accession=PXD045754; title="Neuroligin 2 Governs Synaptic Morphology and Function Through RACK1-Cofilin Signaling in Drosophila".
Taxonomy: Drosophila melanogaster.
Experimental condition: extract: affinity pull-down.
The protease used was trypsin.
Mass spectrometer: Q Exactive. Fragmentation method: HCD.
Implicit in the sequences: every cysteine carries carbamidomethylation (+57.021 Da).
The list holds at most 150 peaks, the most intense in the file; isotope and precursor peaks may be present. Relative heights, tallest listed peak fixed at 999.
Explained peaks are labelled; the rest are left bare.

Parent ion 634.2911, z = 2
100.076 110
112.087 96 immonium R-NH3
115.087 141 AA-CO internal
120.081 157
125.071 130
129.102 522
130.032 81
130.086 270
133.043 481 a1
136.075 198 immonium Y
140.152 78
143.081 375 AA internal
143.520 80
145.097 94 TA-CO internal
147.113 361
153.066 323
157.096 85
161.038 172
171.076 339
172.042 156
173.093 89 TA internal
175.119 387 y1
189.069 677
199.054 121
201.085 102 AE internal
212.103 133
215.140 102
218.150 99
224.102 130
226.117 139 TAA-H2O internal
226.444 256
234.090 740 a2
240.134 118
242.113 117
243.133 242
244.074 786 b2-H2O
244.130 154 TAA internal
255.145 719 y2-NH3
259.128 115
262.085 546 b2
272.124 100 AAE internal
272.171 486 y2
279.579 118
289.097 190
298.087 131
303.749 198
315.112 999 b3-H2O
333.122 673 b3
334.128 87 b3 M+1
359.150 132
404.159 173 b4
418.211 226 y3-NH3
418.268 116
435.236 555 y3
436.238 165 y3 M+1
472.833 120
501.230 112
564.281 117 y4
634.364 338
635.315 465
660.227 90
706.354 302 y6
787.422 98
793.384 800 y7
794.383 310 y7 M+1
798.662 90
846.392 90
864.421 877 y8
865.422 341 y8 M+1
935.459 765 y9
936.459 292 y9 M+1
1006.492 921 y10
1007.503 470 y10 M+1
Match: CTAAASAAEYPR
ID confidence: 99%
Mods: only the fixed ones
Mass error: +1.1 ppm
Explained intensity: 65%
Species: Drosophila melanogaster
Observed mass: 1266.568 Da
Order taken from the database: C1-T2